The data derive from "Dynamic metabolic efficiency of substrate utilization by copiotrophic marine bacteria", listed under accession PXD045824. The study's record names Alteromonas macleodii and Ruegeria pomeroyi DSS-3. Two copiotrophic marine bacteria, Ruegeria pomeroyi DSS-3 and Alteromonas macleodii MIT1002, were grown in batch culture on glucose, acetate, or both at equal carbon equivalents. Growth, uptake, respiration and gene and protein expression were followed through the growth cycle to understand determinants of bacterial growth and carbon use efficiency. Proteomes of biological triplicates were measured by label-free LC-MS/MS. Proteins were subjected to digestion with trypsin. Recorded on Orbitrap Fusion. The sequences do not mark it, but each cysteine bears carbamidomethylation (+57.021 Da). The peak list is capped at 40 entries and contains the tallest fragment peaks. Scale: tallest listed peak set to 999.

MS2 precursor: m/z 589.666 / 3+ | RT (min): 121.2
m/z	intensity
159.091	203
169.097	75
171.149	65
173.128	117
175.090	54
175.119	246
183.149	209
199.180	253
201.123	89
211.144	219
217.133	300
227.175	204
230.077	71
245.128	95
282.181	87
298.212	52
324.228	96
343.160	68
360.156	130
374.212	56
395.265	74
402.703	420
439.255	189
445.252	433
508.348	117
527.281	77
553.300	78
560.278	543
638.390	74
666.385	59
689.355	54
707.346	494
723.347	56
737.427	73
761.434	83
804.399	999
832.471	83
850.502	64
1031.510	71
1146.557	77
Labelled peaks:
169.10	int AP
175.12	y1
183.15	int PL-CO
199.18	a2
211.14	int PL
217.13	int PF-CO
227.18	b2
230.08	int DGG
245.13	int PF
282.18	int LAP
298.21	b3
324.23	int PLI
343.16	int IDGG
360.16	int PFD
374.21	y3
395.27	b4
402.70	y7++
439.26	int PLID
445.25	y4
508.35	b5
553.30	int PLIDGG
560.28	y5
707.35	y6
804.40	y7
850.50	b9
1146.56	y11
Rank 1: LLAPLIDGGLPFDAQAR (0.99)
Formula: C81H131N21O23 | From protein: TPR/sulfotransferase domain protein (SPO2903, Q5LPE5) | Protein positions: 379-395 | Order taken from the database: D7-G9, Q15-A16